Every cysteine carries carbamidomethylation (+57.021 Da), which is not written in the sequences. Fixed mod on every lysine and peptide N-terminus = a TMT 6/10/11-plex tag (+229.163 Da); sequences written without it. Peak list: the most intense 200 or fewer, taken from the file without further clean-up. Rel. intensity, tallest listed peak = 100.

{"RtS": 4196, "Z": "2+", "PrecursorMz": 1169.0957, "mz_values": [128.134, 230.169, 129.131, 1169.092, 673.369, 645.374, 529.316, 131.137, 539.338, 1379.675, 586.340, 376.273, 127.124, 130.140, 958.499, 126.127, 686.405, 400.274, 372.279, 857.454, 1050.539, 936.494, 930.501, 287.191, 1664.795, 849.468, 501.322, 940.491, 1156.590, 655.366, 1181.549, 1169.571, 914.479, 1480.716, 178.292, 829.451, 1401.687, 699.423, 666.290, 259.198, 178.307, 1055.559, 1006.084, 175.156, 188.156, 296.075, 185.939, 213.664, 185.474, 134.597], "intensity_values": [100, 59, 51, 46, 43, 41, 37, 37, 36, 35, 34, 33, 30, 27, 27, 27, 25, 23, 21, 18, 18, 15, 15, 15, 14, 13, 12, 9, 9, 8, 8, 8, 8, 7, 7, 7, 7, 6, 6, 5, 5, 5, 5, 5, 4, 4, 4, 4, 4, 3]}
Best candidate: GLEGSPSTPTMNSYFYK
Match confidence: firm, 99%
Modified residues: only the fixed ones | Chemical formula: C100[13C]8H163N21[15N]2O32S | Monoisotopic mass: 2336.1764 Da | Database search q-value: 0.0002 | Protein match: Protein VAC14 homolog (Vac14, Q80WQ2) | Species: Mus musculus | Stretches of unproven order: P6-S7
Identified fragments: [(128.134, "reporter ion"), (230.169, "cleaved tag"), (129.131, "reporter ion"), (1169.092, "precursor++"), (673.369, "b5"), (645.374, "a5"), (529.316, "b3"), (131.137, "reporter ion"), (539.338, "y2"), (1379.675, "y9"), (586.340, "b4"), (376.273, "y1"), (127.124, "reporter ion"), (130.140, "reporter ion"), (958.499, "b8"), (126.127, "reporter ion"), (686.405, "y3"), (400.274, "b2"), (372.279, "a2"), (857.454, "b7"), (1050.539, "y6"), (936.494, "y5"), (930.501, "a8"), (287.191, "b1"), (1664.795, "y12"), (849.468, "y4"), (501.322, "a3"), (940.491, "b8-H2O"), (1156.590, "b10"), (655.366, "b5-H2O"), (1480.716, "y10"), (1401.687, "b12"), (259.198, "a1"), (1055.559, "b9")]

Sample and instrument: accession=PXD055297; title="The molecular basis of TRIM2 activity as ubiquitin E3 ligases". Species listed for the study: Homo sapiens and Mus musculus. The sample: method: TMT isobaric labelling, high pH reversed-phase fractionation, nanoLC-MS/MS DDA; fraction: fraction 3. Proteolytic enzyme: trypsin. Ions fragmented via HCD.